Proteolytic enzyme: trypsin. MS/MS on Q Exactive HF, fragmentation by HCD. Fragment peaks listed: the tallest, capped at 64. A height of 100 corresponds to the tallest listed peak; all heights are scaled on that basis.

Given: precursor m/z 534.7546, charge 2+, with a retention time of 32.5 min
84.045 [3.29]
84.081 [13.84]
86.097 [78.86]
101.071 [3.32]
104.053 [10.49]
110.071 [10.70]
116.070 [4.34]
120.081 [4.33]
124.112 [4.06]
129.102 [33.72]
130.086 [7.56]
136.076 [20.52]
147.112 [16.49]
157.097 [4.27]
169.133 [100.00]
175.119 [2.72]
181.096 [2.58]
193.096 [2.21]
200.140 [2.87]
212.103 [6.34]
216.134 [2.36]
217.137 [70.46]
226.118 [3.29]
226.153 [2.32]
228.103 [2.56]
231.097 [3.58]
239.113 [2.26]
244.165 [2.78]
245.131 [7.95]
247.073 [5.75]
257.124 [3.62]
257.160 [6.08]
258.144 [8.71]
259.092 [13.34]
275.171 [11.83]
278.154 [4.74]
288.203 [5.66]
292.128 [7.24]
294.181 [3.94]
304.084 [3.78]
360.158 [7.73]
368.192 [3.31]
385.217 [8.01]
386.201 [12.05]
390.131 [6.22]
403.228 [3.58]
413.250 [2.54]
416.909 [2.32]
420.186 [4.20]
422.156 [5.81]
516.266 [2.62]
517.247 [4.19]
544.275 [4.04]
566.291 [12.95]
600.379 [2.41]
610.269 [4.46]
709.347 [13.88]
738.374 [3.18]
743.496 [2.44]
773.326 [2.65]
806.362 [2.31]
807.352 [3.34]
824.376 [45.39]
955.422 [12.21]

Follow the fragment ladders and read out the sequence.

Neutral precursor mass: 1067.495 Da, from m/z 534.7546 at charge 2+.

The y series goes from the C-terminus, and its starting value is water plus a proton (19.018):
y1 147.112: +128.094 = K
y2 275.171: +128.059 = Q
y3 403.228: +128.057 = Q
y4 566.291: +163.063 = Y
y5 709.347: +143.056 = E(+14.02)
y6 824.376: +115.029 = D
y7 955.422: +131.046 = M
MH+ - last y ion: 113.08 = L/I

b series, read from the N-terminus, starting from a proton (1.007):
b2 245.131: +244.124 = perhaps F + P, or L/I + M (order unknown)
b3 360.158: +115.027 = D

The peptide assignment is LMDE(me)YQQK, for which the calculated mass is 1067.496 Da. These steps cannot tell L from I.

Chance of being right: 90%
Explained peaks: y1 +K at 147.11, y2 +Q at 275.17, y3 +Q at 403.23, y4 +Y at 566.29, y5 +E(me) at 709.35, y6 +D at 824.38, y7 +M at 955.42, b2 +LM at 245.13, b3 +D at 360.16, y1-H2O at 129.10, y1-NH3 at 130.09, y2-H2O at 257.16, y2-NH3 at 258.14, y3-H2O at 385.22, y3-NH3 at 386.20, y6-H2O at 806.36, y6-NH3 at 807.35, a2 at 217.14, int DE(me)-CO at 231.10, int MD at 247.07, int QQ at 257.12, int DE(me) at 259.09, int YQ at 292.13, int MDE(me) at 390.13, int YQQ at 420.19, int DE(me)Y at 422.16, immonium Q-NH3 at 84.05, immonium K-NH3 at 84.08, immonium L/I at 86.10, immonium Q at 101.07, immonium M at 104.05, immonium Y at 136.08